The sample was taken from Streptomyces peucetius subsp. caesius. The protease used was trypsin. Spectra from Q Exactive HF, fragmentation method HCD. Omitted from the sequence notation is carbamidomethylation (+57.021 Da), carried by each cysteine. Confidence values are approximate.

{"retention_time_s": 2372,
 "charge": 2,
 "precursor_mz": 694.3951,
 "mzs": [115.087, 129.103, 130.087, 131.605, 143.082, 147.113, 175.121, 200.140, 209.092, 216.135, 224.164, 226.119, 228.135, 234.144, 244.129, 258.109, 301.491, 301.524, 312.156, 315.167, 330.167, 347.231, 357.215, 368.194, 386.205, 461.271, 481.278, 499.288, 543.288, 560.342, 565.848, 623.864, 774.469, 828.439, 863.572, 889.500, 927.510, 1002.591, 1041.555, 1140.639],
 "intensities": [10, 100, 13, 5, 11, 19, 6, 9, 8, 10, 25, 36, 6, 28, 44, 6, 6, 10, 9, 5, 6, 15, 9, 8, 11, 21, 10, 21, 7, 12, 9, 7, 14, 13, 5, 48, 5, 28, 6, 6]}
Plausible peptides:
- AADKIDTIVNLSK - firm
Mods: none
Chemical formula: C60H106N16O21
Error: +2.7 ppm
Cleavages seen: 10 of 12
Measured neutral mass: 1386.776 Da
Peak labels: 115.087: a2 | 129.103: y1-H2O | 130.087: y1-NH3 | 143.082: b2 | 147.113: y1 | 200.140: internal NL-CO | 216.135: y2-H2O | 228.135: internal NL | 234.144: y2 | 244.129: internal DK | 258.109: b3 | 312.156: internal IDT-H2O | 315.167: internal ADK | 330.167: internal IDT | 347.231: y3 | 357.215: internal DKI | 368.194: b4-H2O | 386.205: b4 | 461.271: y4 | 481.278: b5-H2O | 499.288: b5 | 560.342: y5 | 565.848: y10^2+ | 774.469: y7 | 828.439: b8 | 889.500: y8 | 927.510: b9 | 1002.591: y9 | 1041.555: b10